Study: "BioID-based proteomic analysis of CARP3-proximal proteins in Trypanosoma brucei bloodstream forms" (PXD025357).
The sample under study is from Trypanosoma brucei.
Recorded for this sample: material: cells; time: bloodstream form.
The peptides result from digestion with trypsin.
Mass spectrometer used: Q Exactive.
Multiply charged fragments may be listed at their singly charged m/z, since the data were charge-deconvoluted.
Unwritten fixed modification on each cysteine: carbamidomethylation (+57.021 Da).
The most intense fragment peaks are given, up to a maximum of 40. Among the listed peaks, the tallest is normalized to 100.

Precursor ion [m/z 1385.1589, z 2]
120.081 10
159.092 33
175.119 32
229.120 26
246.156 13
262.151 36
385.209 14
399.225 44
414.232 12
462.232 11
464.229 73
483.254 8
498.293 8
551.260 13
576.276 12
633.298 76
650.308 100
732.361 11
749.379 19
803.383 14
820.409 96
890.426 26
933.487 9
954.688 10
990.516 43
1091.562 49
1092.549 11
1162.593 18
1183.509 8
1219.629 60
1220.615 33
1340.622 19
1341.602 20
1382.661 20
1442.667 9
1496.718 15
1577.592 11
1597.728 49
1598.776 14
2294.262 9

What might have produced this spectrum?
VEVGLWNDCVTNYGATGIAVWSMAR
Chance of being right: 99%
Not ruled out: none close

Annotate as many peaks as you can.
imm(W) = 159.092, y(1) = 175.119, b(2) = 229.120, y(2) = 246.156, b(4) = 385.209, int(EVGL) = 399.225, y(4) = 464.229, b(5) = 498.293, y(5) = 650.308, y(6)-NH3 = 732.361, y(6) = 749.379, y(7)-NH3 = 803.383, y(7) = 820.409, y(8) = 933.487, y(9) = 990.516, y(10) = 1091.562, y(11) = 1162.593, y(12) = 1219.629, y(14) = 1496.718

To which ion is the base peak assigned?
m/z 650.308, ion y(5), the last 5 residues (WSMAR), charge 1+.

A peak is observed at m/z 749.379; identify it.
Peak at m/z 749.379, assigned y(6): the last 6 residues (VWSMAR), charge 1+.

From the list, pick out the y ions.
y1, y2, y4, y5, y6, y7, y8, y9, y10, y11, y12 and y14.

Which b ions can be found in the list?
b2, b4 and b5.